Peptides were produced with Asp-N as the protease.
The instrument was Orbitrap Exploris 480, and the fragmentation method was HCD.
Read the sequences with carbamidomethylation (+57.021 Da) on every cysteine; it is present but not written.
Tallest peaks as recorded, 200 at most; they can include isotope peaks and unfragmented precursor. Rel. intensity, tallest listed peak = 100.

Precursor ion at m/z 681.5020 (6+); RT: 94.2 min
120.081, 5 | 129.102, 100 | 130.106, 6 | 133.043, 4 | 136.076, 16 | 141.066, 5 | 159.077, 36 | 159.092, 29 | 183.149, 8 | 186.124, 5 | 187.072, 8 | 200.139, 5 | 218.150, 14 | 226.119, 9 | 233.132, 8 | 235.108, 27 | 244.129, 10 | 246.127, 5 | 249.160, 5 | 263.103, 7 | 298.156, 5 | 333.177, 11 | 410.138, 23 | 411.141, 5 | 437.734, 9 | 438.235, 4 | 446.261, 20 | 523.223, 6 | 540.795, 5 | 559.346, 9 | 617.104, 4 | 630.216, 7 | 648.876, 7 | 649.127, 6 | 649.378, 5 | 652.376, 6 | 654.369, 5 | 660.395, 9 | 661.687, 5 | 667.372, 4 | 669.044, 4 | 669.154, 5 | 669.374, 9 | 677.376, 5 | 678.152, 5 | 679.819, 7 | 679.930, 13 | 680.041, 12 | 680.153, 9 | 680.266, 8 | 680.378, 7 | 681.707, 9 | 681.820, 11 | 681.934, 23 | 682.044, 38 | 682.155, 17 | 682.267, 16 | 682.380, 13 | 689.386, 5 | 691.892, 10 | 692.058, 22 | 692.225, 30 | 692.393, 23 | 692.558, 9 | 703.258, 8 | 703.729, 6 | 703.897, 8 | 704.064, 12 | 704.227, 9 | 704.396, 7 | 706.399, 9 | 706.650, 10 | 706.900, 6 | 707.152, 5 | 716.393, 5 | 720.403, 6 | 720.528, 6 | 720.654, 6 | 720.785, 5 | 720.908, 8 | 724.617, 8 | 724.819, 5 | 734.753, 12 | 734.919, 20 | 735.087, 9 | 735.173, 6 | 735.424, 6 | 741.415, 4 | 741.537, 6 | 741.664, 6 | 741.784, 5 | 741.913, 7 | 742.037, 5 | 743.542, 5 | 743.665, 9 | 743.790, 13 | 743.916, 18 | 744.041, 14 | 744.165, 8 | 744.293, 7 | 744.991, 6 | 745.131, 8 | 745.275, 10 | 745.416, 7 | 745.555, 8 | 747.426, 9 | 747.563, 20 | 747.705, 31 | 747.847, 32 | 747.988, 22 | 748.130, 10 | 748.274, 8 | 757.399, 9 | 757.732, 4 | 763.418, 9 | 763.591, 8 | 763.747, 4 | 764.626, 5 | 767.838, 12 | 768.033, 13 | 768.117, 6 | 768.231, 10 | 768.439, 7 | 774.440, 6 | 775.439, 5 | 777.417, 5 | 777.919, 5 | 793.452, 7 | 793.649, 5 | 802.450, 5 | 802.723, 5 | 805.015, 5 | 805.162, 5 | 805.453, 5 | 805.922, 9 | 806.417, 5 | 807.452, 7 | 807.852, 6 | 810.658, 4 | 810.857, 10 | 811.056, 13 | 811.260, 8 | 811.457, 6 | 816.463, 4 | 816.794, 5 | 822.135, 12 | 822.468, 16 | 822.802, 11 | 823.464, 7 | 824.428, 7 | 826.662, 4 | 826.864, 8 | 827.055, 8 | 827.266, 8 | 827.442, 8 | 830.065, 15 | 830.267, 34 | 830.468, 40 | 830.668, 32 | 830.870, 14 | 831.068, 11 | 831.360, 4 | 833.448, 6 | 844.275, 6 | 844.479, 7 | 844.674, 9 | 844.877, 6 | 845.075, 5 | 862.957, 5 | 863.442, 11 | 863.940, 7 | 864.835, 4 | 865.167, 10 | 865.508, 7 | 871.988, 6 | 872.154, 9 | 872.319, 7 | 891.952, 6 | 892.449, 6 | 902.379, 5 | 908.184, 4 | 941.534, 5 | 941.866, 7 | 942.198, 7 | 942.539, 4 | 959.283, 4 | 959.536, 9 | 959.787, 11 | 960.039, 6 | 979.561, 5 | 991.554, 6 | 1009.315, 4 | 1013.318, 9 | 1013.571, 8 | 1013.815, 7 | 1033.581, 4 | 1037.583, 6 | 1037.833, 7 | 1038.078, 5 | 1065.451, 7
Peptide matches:
#1 DFM(+15.99)LYAKPCCAVDPIENEEDRKKAVSNINTLLDKA, 90%
Formula: C175H283N47O59S3 | Monoisotopic mass: 4082.9751 Da | Precursor mass error: -1.7 ppm | Matched intensity: 9% | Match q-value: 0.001 | Neutral mass: 4082.968 Da | Order not shown by the fragments: D1-F2, Y5-I28, K34-A35
Identified fragments: 218.150 y2 | 333.177 y3 | 446.261 y4 | 559.346 y5 | 660.395 y6 | 774.440 y7 | 263.103 b2 | 410.138 b3 | 523.223 b4 | 200.139 y2-H2O | 235.108 a2 | 120.081 imm(F) | 133.043 imm(C(cam)) | 136.076 imm(Y) | 411.141 b3 13C | 775.439 y7 13C